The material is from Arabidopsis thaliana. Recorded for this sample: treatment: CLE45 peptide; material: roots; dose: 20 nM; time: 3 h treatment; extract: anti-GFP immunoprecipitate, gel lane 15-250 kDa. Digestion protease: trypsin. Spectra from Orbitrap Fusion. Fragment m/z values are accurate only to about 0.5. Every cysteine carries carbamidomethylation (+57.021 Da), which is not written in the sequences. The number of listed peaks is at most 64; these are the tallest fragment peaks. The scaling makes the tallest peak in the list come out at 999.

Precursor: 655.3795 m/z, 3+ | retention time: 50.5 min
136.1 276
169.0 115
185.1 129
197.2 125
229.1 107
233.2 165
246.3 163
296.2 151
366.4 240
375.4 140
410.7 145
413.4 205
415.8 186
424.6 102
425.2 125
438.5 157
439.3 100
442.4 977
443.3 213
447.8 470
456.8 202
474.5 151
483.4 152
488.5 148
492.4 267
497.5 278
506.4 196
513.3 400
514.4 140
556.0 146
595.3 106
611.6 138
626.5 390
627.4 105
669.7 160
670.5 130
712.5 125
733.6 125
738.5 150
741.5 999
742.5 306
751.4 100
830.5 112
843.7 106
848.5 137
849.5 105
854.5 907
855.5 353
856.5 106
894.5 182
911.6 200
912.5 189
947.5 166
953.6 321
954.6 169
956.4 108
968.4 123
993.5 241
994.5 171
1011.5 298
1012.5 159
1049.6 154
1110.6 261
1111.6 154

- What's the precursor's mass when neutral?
  M = (m/z − 1.00728) × 3 = 1963.117 Da.

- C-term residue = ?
  Lysine [K].

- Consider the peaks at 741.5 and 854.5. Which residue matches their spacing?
  Difference 113.0, in line with leucine or isoleucine (L/I) (residue mass 113.1).

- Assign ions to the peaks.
  y2 246.3; y4 442.4; y5 513.3; y6 626.5; y7 741.5; y8 854.5; y9 953.6; b6 738.5; b7²⁺ 413.4; b8²⁺ 456.8; b9 1011.5; b9²⁺ 506.4; b10 1110.6; b10²⁺ 556.0; b8-H2O 894.5; b9-H2O 993.5; a2 233.2; immonium Y 136.1; y4+i 443.3; y5+i 514.4; y6+i 627.4; y7+i 742.5; y8+i 855.5; y9+i 954.6; b9-H2O+i 994.5; b9+i 1012.5; b10+i 1111.6

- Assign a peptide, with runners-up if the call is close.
  YPQVLHSSVVIDLAPVVK
Estimated confidence: 99%

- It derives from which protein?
  Transcription termination factor MTERF4, chloroplastic (MTERF4, Q9ZT96), residues 203 to 220; the same sequence is also encoded elsewhere (other genes: 2).

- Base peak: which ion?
  The peak at m/z 741.5 belongs to y7, i.e. the last 7 residues (DLAPVVK), charge 1+.

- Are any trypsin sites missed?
  None were missed.